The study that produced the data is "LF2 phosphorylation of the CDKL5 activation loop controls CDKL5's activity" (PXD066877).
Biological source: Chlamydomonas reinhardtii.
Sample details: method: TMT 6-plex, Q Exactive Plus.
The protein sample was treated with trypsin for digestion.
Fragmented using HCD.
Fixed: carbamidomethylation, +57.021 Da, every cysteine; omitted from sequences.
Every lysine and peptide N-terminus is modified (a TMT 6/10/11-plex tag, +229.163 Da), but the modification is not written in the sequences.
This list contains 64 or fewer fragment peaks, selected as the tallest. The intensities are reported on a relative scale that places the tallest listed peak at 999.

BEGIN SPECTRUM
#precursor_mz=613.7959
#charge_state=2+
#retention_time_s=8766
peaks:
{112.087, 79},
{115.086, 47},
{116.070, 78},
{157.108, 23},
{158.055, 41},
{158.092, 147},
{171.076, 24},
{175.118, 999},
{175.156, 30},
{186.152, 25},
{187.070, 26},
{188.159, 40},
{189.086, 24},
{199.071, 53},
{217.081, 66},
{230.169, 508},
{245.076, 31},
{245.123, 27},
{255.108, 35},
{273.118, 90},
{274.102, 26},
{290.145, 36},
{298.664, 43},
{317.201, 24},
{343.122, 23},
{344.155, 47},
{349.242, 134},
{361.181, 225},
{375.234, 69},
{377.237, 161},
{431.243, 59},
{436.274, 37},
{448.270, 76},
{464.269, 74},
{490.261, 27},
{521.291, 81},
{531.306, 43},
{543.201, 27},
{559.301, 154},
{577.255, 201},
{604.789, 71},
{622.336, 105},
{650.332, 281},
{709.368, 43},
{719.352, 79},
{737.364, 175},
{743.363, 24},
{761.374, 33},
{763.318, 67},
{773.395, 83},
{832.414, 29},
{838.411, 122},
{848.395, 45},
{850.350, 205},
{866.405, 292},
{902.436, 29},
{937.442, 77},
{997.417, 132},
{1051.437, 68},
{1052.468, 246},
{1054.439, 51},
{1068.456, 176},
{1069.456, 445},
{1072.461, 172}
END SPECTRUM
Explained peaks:
* 175.118 = y1
* 290.145 = y2
* 361.181 = y3
* 577.255 = y5
* 763.318 = y7
* 850.350 = y8
* 377.237 = b1
* 464.269 = b2
* 521.291 = b3
* 650.332 = b4
* 737.364 = b5
* 866.405 = b6
* 937.442 = b7
* 1052.468 = b8
* 157.108 = y1-H2O
* 158.092 = y1-NH3
* 273.118 = y2-NH3
* 344.155 = y3-NH3
* 719.352 = b5-H2O
* 848.395 = b6-H2O
* 349.242 = a1
* 436.274 = a2
* 622.336 = a4
* 709.368 = a5
* 838.411 = a6
* 604.789 = parent-H2O^2+
* 187.070 = GE internal
* 189.086 = ES-CO internal
* 199.071 = ES-H2O internal
* 217.081 = ES internal
* 274.102 = SGE internal
* 112.087 = immonium R-NH3
* 230.169 = whole tag
Peptide candidates:
1. FSGESEADR (very high, 99%)
Formula: C48[13C]4H80N13[15N]O20 | Precursor error: -0.4 ppm | Cleavages seen: 8 of 8 | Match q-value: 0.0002 | Taxon: Chlamydomonas reinhardtii | Observed mass: 1225.577 Da